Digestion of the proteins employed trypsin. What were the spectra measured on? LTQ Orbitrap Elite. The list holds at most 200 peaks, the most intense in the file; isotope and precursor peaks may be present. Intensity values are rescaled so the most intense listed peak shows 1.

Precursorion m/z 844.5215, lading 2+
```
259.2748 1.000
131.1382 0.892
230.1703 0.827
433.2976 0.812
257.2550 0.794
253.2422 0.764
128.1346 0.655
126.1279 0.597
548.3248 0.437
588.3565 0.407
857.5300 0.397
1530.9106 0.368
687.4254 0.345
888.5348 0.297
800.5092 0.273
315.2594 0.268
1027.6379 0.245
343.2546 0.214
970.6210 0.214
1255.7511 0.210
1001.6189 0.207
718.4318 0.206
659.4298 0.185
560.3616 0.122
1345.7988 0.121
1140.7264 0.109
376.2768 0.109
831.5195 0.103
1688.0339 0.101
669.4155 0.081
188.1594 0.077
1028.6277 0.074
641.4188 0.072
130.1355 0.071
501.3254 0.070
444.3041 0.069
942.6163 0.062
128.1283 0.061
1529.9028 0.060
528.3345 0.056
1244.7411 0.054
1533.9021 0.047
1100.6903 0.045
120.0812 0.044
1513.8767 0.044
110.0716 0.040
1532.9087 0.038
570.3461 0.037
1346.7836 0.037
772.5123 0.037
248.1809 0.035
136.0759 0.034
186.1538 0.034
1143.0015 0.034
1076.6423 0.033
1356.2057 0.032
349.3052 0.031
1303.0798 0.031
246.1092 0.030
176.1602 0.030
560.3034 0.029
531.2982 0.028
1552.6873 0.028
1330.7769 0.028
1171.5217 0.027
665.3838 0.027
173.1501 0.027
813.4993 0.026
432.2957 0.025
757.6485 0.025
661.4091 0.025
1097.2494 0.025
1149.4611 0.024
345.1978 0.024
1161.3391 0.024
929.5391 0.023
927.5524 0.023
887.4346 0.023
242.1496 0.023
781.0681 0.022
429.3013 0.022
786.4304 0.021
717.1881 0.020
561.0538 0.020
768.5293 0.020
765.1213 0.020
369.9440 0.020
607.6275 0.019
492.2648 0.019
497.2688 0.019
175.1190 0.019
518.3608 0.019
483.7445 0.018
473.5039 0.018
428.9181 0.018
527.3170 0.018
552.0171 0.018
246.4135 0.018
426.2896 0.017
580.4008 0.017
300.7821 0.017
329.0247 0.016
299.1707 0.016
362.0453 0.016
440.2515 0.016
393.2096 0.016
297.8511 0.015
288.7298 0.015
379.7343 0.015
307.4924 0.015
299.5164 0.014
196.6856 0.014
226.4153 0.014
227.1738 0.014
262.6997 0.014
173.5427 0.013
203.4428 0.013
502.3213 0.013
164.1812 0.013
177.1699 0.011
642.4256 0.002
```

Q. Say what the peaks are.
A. 376.2768 y1, 433.2976 y2, 548.3248 y3, 661.4091 y4, 718.4318 y5, 831.5195 y6, 888.5348 y7, 1001.6189 y8, 1100.6903 y9, 1244.7411 y11, 1345.7988 y12, 343.2546 b1, 444.3041 b2, 501.3254 b3, 588.3565 b4, 687.4254 b5, 800.5092 b6, 857.5300 b7, 970.6210 b8, 1027.6379 b9, 1140.7264 b10, 1255.7511 b11, 531.2982 y3-NH3, 426.2896 b2-H2O, 570.3461 b4-H2O, 669.4155 b5-H2O, 315.2594 a1, 560.3616 a4, 659.4298 a5, 772.5123 a6, 942.6163 a8, 1688.0339 p, 246.1092 int TGS, 230.1703 cleaved tag, 126.1279 reporter ion, 128.1283 reporter ion, 128.1346 reporter ion, 130.1355 reporter ion, 131.1382 reporter ion

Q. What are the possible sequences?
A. (tmt)-ITGSVLGLGIN(deam)GK(tmt) (99%)

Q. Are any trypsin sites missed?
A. No, none.

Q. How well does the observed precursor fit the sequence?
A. The calculated m/z equals 844.5216; accordingly, the error equals -0.1 ppm.

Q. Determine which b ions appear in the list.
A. b1, b2, b3, b4, b5, b6, b7, b8, b9, b10 and b11.

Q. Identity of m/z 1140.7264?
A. m/z 1140.7264 corresponds to b10, i.e. the first 10 residues (ITGSVLGLGI), charge 1+.